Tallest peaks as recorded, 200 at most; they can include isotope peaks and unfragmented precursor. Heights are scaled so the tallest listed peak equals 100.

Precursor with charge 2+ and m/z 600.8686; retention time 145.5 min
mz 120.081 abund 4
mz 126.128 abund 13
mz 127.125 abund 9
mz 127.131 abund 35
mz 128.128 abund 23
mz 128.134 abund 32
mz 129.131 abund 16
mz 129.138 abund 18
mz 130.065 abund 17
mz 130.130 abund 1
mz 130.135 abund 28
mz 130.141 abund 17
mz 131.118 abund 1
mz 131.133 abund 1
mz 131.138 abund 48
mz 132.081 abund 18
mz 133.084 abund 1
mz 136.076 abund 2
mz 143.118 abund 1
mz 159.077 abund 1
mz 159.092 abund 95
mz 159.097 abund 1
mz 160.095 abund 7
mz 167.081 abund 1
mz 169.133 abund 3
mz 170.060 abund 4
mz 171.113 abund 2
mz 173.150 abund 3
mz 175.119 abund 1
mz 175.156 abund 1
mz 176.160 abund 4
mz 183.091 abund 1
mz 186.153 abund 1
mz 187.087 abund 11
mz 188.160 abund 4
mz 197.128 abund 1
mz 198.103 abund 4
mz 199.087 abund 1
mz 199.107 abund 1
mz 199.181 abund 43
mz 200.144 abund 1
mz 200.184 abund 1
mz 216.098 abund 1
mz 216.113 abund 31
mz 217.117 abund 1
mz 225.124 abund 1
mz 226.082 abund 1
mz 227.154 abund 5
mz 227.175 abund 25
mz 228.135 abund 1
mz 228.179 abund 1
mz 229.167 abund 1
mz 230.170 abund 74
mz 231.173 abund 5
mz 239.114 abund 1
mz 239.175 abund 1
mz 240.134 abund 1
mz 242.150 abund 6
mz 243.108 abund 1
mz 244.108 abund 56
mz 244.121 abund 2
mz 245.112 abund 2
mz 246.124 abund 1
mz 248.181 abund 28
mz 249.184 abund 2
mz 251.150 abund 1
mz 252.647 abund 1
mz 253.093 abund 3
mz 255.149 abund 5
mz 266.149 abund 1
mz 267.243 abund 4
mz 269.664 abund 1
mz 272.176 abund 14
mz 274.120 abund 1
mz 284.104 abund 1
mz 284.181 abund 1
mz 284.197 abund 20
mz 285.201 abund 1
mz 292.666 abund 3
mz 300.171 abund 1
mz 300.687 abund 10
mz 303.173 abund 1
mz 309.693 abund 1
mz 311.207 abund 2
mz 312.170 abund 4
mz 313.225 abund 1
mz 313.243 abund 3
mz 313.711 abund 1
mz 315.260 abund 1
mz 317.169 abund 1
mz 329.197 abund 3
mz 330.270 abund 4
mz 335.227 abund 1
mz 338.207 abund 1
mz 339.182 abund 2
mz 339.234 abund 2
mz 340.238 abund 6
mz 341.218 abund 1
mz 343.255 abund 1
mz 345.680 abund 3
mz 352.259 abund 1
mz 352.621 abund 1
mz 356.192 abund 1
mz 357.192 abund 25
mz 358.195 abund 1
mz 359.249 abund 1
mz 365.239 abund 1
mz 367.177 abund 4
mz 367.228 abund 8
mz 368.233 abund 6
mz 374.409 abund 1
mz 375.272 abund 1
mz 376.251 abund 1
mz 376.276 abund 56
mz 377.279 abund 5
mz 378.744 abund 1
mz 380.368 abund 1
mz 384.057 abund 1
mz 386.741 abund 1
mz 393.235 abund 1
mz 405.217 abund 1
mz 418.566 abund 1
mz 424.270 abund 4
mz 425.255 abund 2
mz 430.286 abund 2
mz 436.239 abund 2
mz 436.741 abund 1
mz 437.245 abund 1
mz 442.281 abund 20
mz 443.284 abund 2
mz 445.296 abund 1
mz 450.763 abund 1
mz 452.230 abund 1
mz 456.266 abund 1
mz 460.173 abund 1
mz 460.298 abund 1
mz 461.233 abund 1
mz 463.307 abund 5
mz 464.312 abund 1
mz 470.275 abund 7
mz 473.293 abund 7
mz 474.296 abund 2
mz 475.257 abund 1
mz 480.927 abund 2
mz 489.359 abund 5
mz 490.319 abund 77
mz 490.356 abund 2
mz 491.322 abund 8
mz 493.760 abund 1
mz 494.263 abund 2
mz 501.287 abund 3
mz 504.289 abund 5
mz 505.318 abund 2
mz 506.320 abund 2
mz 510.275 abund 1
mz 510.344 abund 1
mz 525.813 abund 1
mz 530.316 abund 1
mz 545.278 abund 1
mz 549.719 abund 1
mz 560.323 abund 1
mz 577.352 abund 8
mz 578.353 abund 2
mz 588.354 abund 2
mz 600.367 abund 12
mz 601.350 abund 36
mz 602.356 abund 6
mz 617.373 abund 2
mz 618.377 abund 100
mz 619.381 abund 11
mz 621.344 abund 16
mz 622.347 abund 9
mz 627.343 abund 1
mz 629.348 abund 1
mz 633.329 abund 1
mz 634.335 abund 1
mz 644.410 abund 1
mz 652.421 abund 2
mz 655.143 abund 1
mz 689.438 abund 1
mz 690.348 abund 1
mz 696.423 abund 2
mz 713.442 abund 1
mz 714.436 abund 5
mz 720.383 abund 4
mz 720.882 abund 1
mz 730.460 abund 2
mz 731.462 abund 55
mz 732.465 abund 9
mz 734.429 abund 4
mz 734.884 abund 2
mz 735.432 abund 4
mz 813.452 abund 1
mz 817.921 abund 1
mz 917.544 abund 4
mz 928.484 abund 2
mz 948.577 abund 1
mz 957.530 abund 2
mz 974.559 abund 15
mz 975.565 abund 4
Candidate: LLGWIQNK[TMT6plex] (confidence 99%)
Mods: a TMT 6/10/11-plex tag on K8
Chemical formula: C54[13C]4H94N13[15N]O13
Matched intensity: 72%
Cleavages seen: 6 of 7
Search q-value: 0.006
Order taken from the database: none
Ions assigned: 376.28 (y1), 490.32 (y2), 618.38 (y3), 731.46 (y4), 917.54 (y5), 974.56 (y6), 227.18 (b2), 284.20 (b3), 470.28 (b4), 359.25 (y1-NH3), 473.29 (y2-NH3), 600.37 (y3-H2O), 714.44 (y4-NH3), 450.76 (y5-NH3++), 957.53 (y6-NH3), 199.18 (a2), 442.28 (a4), 143.12 (internal LG-CO), 171.11 (internal LG), 216.11 (internal GW-CO), 242.15 (internal IQ), 243.11 (internal QN), 244.11 (internal GW), 272.18 (internal WI-CO), 300.17 (internal WI), 356.19 (internal IQN), 357.19 (internal LGW), 159.09 (immonium W), 230.17 (intact tag), 126.13 (reporter ion), 127.13 (reporter ion), 127.13 (reporter ion), 128.13 (reporter ion), 128.13 (reporter ion), 129.13 (reporter ion), 129.14 (reporter ion), 130.13 (reporter ion), 130.14 (reporter ion), 130.14 (reporter ion), 131.13 (reporter ion), 131.14 (reporter ion), 160.10 (immonium W isotope), 200.18 (a2 isotope), 217.12 (internal GW-CO isotope), 228.18 (b2 isotope), 231.17 (intact tag isotope), 245.11 (internal GW isotope), 285.20 (b3 isotope), 358.20 (internal LGW isotope), 377.28 (y1 isotope), 443.28 (a4 isotope), 474.30 (y2-NH3 isotope), 491.32 (y2 isotope), 619.38 (y3 isotope), 732.47 (y4 isotope), 975.57 (y6 isotope)

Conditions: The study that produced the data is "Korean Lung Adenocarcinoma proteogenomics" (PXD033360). The specimen is from Homo sapiens. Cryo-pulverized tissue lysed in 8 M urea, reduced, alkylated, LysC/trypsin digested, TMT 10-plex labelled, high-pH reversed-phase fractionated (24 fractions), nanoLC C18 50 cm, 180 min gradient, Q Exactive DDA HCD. Sample conditions: material: lung tissue; clinical group: never-smoker lung adenocarcinoma without EGFR or ALK alteration; extract: tryptic peptides, high-pH reversed-phase fraction, global proteome; fraction: 24. Digestion: trypsin. Tandem mass spectra were obtained on Q Exactive by means of HCD fragmentation.